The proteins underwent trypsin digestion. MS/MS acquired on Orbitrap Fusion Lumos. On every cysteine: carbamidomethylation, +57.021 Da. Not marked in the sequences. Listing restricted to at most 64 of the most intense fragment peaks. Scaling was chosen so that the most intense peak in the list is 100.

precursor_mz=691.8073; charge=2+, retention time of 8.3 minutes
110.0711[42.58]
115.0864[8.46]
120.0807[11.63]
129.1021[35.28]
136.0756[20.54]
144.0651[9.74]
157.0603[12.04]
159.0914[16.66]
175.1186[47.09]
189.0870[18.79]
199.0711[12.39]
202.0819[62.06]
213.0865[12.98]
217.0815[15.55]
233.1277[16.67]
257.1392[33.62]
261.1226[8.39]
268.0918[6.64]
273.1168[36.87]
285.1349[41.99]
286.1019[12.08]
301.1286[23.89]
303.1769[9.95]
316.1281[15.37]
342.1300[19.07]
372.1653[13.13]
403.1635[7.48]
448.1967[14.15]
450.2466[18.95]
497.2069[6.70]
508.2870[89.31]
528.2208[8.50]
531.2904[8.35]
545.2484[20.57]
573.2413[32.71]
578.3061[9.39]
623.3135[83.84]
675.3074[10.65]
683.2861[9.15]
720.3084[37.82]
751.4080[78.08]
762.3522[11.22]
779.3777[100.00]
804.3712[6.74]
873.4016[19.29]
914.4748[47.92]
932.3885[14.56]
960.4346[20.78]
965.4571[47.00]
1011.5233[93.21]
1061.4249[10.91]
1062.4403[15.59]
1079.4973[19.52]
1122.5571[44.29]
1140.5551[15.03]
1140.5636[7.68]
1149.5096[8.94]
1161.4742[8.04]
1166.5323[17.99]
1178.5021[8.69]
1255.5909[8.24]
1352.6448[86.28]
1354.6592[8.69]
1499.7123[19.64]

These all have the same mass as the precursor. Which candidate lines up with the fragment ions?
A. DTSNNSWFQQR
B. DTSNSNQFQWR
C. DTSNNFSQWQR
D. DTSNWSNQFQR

Option D. b and y ions with a match: 7 for A, 5 for B, 6 for C and 9 for D.

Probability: 0.99
Identified fragments:
| m/z | ion |
|---|---|
| 120.0807 | Imm-F |
| 159.0914 | Imm-W |
| 175.1186 | y1 |
| 189.0870 | a2 |
| 199.0711 | b2-H2O |
| 217.0815 | b2 |
| 286.1019 | b3-H2O |
| 303.1769 | y2 |
| 450.2466 | y3 |
| 578.3061 | y4 |
| 762.3522 | y6-NH3 |
| 779.3777 | y6 |
| 965.4571 | y7 |
| 1079.4973 | y8 |
| 1149.5096 | y9-NH3 |
| 1166.5323 | y9 |